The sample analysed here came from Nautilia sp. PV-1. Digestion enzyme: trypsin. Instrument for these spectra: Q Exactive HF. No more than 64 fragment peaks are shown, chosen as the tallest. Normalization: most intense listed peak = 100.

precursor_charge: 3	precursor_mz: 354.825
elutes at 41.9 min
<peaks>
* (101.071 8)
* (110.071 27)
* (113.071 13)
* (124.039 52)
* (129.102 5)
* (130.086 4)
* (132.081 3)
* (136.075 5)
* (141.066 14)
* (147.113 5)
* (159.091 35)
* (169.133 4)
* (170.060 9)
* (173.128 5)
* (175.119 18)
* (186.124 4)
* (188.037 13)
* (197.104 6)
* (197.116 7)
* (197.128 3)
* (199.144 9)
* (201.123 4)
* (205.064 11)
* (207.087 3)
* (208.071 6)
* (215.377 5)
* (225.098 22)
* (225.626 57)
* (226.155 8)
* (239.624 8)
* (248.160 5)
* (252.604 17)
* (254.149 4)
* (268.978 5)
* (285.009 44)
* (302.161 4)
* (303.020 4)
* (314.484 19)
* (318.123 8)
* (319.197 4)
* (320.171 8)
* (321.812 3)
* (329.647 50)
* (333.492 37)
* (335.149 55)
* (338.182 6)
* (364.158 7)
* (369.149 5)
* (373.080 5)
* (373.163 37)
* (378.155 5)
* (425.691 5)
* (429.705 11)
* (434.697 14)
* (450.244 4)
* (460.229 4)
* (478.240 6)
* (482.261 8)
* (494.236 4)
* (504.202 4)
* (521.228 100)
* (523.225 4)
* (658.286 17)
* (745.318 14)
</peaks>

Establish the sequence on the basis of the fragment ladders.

Converting the precursor at m/z 354.825 (3+) to neutral mass gives 1061.453 Da.

From the C-terminus, the y series, with water plus one proton (19.018) as its origin:
y1 175.119: +156.101 = R
y2 335.149: +160.030 = C(+57.02)
y3 521.228: +186.079 = W
y4 658.286: +137.058 = H
y5 745.318: +87.032 = S
Remainder from the last y ion to MH+: 317.14 = a stretch of undetermined residues

Reading, N- to C-terminus: <gap 317.14>SHWC[Carbamidomethyl]R (unresolved stretches are given as masses).

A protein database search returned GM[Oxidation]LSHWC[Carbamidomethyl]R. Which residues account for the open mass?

The gap of 317.14 is GM[Oxidation]L, calculated 317.141.
Total: 1061.454 Da calculated, 1061.453 Da from the precursor.

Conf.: firm, 99%
Fragment ions: 175.12 -> y1, 335.15 -> y2, 521.23 -> y3, 658.29 -> y4, 329.65 -> y4^2, 745.32 -> y5, 373.16 -> y5^2, 429.71 -> y6^2, 205.06 -> b2, 318.12 -> y2-NH3, 504.20 -> y3-NH3, 252.60 -> y3-NH3^2, 364.16 -> y5-H2O^2, 141.07 -> b2-CH4SO, 254.15 -> b3-CH4SO, 478.24 -> b5-CH4SO, 333.49 -> p-CH4SO^3, 173.13 -> internal LS-CO, 197.10 -> internal SH-CO, 201.12 -> internal LS, 207.09 -> internal SH-H2O, 225.10 -> internal SH, 320.17 -> internal LSH-H2O, 338.18 -> internal LSH, 110.07 -> imm(H), 159.09 -> imm(W)